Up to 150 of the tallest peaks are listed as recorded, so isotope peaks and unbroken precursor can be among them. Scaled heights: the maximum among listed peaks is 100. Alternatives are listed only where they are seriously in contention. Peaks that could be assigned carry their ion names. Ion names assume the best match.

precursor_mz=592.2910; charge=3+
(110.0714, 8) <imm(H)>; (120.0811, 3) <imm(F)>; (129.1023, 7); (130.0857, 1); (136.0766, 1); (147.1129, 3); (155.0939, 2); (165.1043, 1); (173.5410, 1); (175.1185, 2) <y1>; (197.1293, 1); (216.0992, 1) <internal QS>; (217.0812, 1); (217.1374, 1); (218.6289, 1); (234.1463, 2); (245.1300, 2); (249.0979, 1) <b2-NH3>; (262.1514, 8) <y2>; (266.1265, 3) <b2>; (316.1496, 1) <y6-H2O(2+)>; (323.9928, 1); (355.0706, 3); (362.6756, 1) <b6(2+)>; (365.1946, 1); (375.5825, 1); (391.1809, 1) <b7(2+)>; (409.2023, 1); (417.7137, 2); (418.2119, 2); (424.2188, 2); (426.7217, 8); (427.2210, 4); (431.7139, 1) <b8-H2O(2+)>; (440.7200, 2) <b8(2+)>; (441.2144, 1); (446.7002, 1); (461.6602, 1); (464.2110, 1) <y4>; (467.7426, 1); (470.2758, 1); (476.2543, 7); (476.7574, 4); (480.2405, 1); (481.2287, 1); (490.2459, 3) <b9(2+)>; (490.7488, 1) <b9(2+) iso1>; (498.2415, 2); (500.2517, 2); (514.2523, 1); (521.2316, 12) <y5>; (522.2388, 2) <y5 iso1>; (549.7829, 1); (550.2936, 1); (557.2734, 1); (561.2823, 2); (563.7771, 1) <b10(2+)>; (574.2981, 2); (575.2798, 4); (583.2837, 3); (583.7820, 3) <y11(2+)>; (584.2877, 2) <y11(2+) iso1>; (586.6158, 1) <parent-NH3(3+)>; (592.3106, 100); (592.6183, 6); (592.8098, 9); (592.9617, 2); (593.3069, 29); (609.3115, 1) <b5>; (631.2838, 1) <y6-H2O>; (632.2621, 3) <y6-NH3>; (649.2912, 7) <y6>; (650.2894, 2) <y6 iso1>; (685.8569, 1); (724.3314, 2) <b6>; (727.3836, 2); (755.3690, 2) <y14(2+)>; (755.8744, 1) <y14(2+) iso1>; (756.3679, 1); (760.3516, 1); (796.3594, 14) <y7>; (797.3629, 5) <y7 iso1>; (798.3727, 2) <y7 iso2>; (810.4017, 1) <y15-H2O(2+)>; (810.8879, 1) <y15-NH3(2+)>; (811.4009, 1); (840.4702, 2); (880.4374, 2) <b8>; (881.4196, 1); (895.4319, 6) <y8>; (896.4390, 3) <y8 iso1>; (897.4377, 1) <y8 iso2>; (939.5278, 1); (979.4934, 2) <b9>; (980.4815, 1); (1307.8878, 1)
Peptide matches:
- HQSQKDGVVFQGSDSR | 99%
Modifications: none | Molecular formula: C73H115N25O27 | Matched intensity: 32% | Protein match: Glucosamine-6-phosphate deaminase (Celly_2044, F0RDV5) | Taxon: Cellulophaga lytica | Observed mass: 1773.851 Da | Order not shown by the fragments: H1-Q2, S3-K5, S13-D14

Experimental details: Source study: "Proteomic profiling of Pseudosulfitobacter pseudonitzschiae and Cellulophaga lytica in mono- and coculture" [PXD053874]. Species listed for the study: Cellulophaga lytica and Pseudosulfitobacter pseudonitzschiae. The sample: material: cells from agar colonies; medium: RMAR agar (1.2% agar). Digestion protease: trypsin. Recorded with HCD fragmentation (instrument: Orbitrap Exploris 480).